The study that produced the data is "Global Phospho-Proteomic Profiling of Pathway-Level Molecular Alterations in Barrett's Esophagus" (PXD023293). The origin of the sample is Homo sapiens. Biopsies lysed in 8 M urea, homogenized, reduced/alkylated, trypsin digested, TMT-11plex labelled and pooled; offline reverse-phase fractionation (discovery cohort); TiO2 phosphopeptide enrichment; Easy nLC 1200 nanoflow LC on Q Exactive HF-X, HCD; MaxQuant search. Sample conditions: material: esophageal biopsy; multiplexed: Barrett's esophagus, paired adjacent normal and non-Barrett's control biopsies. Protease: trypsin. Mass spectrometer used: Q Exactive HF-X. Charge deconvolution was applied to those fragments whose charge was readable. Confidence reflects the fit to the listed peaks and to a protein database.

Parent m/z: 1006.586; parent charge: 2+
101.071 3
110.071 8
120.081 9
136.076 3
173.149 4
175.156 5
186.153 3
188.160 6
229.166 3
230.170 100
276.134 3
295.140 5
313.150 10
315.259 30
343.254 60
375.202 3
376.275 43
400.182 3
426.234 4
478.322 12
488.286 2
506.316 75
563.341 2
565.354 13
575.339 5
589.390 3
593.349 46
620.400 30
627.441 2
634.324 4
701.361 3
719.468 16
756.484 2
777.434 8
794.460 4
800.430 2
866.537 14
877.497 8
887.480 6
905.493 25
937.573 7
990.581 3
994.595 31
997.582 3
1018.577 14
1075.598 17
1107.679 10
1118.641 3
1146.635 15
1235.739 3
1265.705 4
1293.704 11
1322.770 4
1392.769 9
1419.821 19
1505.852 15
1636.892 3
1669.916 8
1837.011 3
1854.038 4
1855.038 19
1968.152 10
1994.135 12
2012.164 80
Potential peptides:
- [+229.1629]-LYSPSQIGAFVLMK[+229.1629] - 0.99
Mods: a TMT 6/10/11-plex tag on the N-terminus and a TMT 6/10/11-plex tag on K14; Formula: C89[13C]8H156N18[15N]2O23S; Monoisotopic mass: 2011.1582 Da; Bond coverage: 13 of 13; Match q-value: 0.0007; Protein's organism: Homo sapiens
Ions assigned:
- 101.071: imm. Q
- 120.081: imm. F
- 136.076: imm. Y
- 230.170: intact tag
- 276.134: int GAF
- 295.140: int PSQ-H2O
- 313.150: int PSQ
- 315.259: a1
- 343.254: b1
- 375.202: int GAFV
- 376.275: y1
- 400.182: int SPSQ
- 426.234: int PSQI
- 478.322: a2
- 506.316: b2
- 565.354: a3
- 575.339: b3-H2O
- 593.349: b3
- 620.400: y3
- 719.468: y4
- 777.434: b5
- 866.537: y5
- 877.497: a6
- 887.480: b6-H2O
- 905.493: b6
- 937.573: y6
- 990.581: a7
- 994.595: y7
- 997.582: precursor-H2O²⁺
- 1018.577: b7
- 1075.598: b8
- 1107.679: y8
- 1118.641: a9
- 1146.635: b9
- 1235.739: y9
- 1265.705: a10
- 1293.704: b10
- 1322.770: y10
- 1392.769: b11
- 1419.821: y11
- 1505.852: b12
- 1636.892: b13
- 1669.916: y13
- 2012.164: precursor